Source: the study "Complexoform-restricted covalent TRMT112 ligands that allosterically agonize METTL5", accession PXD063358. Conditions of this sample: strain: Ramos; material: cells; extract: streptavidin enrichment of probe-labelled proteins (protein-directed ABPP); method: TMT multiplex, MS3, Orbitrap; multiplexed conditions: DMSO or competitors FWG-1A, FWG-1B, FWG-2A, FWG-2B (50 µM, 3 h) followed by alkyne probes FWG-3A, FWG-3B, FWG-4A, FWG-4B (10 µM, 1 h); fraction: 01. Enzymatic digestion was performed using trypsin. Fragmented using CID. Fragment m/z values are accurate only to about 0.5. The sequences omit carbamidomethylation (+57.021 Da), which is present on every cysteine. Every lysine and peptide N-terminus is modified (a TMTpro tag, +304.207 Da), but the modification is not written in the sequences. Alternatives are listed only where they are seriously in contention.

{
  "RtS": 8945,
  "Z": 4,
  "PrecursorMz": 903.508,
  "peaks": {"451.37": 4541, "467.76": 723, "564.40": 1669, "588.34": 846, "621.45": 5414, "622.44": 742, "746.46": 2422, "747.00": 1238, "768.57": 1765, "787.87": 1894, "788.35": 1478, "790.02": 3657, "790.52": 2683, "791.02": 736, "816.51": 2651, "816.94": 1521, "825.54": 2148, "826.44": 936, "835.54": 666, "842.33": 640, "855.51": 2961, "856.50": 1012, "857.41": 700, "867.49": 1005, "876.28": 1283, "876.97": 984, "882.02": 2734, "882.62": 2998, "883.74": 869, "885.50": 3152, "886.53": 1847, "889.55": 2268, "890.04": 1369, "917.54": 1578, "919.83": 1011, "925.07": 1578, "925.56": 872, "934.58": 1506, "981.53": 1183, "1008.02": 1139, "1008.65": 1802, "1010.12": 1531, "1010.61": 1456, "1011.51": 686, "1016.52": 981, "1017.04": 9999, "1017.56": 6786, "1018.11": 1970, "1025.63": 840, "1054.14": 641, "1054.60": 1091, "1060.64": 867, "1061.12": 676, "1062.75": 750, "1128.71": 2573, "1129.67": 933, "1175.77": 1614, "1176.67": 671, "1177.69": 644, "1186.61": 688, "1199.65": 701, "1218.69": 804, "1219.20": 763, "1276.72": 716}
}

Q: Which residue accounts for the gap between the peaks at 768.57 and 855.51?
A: The difference is 86.94, which corresponds to serine (S), residue mass 87.03.

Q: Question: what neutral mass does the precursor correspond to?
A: Neutral mass = 4 × (m/z − 1.00728) = 3610.003 Da.

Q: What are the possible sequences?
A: GGPFTAVQITNTTGLAQAPGLASQGISFGIK - 99%

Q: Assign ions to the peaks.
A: 451.37 (y1), 564.40 (y2), 621.45 (y3), 768.57 (y4), 855.51 (y5), 1025.63 (y7), 790.02 (y13(2+)), 889.55 (y15(2+)), 925.07 (y16(2+)), 1010.12 (y18(2+)), 1060.64 (y19(2+)), 1218.69 (y22(2+)), 835.54 (b6), 934.58 (b7), 467.76 (b7(2+)), 1062.75 (b8), 1175.77 (b9), 1276.72 (b10), 882.02 (b15(2+)), 917.54 (b16(2+)), 1017.04 (b18(2+)), 746.46 (b5-18 or b12(2+)), 825.54 (y14(2+) or b14(2+)), 981.53 (b17(2+) or y17(2+)), 622.44 (y3 isotope), 856.50 (y5 isotope), 1176.67 (b9 isotope)

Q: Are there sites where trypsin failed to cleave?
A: Missed cleavages: none.